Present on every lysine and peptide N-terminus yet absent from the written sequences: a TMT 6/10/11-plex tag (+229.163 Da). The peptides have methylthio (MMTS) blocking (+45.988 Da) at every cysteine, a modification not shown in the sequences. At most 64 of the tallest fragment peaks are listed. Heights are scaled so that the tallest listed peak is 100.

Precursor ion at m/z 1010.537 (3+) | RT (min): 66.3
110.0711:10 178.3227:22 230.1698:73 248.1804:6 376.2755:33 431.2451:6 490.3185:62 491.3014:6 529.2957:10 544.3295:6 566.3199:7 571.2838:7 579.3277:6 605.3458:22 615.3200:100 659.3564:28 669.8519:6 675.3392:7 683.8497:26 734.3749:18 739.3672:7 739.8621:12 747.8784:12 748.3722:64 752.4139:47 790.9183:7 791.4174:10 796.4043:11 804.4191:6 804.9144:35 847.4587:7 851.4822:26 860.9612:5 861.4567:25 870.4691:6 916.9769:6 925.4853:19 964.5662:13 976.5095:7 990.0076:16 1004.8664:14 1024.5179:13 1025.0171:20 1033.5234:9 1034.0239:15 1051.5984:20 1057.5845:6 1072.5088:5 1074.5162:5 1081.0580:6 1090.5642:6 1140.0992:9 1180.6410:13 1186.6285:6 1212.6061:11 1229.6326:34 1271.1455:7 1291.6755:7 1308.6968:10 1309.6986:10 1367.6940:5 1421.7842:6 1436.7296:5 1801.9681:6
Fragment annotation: 376.2755 y1 | 490.3185 y2 | 605.3458 y3 | 752.4139 y4 | 851.4822 y5 | 964.5662 y6 | 1051.5984 y7 | 1180.6410 y8 | 1308.6968 y9 | 1421.7842 y10 | 431.2451 b2 | 544.3295 b3 | 659.3564 b4 | 1057.5845 b7 | 529.2957 b7++ | 1229.6326 b9 | 615.3200 b9++ | 683.8497 b10++ | 748.3722 b11++ | 804.9144 b12++ | 861.4567 b13++ | 925.4853 b14++ | 990.0076 b15++ | 1033.5234 b16++ | 1291.6755 y9-NH3 | 1212.6061 b9-NH3 | 675.3392 b10-NH3++ | 739.3672 b11-H2O++ | 739.8621 b11-NH3++ | 796.4043 b12-NH3++ | 916.9769 b14-NH3++ | 1024.5179 b16-H2O++ | 1025.0171 b16-NH3++ | 1081.0580 b17-H2O++ | 1004.8664 precursor-NH3+++ | 110.0711 immonium H | 230.1698 tag ion | 1034.0239 b16++ M+1 | 1309.6986 y9 M+1
First choice: SNIDRLEGDHQ[Deamidated]LLQESLVFDNK
Posterior probability: 0.98
Modifications: deamidation on Q11
Formula: C126[13C]8H215N33[15N]2O44
Theoretical neutral mass: 3028.5871 Da
Intensity explained: 82%
Bonds covered: 17 of 21
Protein: Alpha-actinin-3 (Actn3, O88990)
Position in protein: 696-717
Order taken from the database: S1-N2, R5-E7, G8-D9

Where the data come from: Taxonomy: Mus musculus. The enzyme used for digestion was trypsin. Run on Orbitrap Fusion Lumos.